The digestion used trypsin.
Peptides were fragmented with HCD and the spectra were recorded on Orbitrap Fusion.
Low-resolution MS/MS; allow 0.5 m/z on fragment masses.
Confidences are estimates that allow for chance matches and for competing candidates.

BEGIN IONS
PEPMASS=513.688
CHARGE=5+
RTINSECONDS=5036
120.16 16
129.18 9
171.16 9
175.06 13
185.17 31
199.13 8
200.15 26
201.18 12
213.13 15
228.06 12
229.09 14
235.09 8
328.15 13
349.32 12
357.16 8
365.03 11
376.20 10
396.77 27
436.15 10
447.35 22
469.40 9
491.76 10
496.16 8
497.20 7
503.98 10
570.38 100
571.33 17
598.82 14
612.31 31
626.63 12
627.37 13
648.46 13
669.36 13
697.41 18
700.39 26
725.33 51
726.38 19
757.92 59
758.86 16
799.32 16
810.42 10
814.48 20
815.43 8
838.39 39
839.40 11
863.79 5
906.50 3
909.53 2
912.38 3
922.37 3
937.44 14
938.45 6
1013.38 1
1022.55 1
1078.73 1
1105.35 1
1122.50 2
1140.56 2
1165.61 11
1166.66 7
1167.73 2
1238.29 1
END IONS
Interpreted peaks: 175.06 [y1]; 396.77 [y6^2]; 447.35 [y7^2]; 570.38 [y9^2]; 700.39 [y11^2]; 757.92 [y12^2]; 814.48 [y13^2]; 863.79 [y14^2]; 612.31 [b6]; 725.33 [b7]; 838.39 [b8]; 937.44 [b9]; 469.40 [b9^2]; 1165.61 [b11]; 357.16 [a3]; 810.42 [a8]; 909.53 [a9]; 726.38 [b7 isotope]; 839.40 [b8 isotope]; 938.45 [b9 isotope]; 1166.66 [b11 isotope]
Ranked matches:
  LRDLGGLIVIDFIDMTPVRHQR (almost certain)
Mods: none | Theoretical neutral mass: 2563.4057 Da | Intensity explained: 54% | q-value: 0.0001 | Neutral mass: 2563.404 Da